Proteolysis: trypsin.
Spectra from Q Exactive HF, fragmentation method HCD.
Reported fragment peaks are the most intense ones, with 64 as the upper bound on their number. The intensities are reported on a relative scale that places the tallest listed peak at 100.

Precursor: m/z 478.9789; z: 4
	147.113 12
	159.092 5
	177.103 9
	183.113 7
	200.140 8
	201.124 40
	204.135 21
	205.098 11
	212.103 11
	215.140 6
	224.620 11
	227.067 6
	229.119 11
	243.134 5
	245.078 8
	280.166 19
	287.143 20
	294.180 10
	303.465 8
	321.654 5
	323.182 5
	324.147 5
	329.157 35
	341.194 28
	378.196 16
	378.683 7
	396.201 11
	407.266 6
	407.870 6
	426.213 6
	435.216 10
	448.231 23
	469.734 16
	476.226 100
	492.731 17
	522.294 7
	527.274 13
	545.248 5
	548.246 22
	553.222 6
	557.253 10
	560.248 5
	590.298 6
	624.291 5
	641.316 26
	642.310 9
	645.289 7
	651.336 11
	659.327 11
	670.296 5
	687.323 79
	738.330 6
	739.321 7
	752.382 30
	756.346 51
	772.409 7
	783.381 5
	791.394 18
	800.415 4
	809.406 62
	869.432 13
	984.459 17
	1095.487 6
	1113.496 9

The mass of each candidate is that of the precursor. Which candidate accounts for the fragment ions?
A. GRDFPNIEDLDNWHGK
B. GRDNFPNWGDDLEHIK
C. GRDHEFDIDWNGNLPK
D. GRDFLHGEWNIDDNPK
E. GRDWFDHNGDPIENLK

A

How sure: 99%
Matched peaks:
147.113	y1+
204.135	y2+
341.194	y3+
527.274	y4+
641.316	y5+
756.346	y6+
869.432	y7+
435.216	y7++
984.459	y8+
492.731	y8++
1113.496	y9+
557.253	y9++
329.157	b3+
476.226	b4+
287.143	b5++
687.323	b6+
800.415	b7+
323.182	y3-H2O+
624.291	y5-NH3+
738.330	y6-H2O+
739.321	y6-NH3+
426.213	y7-H2O++
1095.487	y9-H2O+
548.246	y9-H2O++
670.296	b6-NH3+
783.381	b7-NH3+
448.231	a4+
659.327	a6+
772.409	a7+
201.124	internal DL-CO
212.103	internal PN
215.140	internal IE-CO
227.067	internal ED-H2O
229.119	internal DL
243.134	internal IE
245.078	internal ED
324.147	internal WH
159.092	immonium W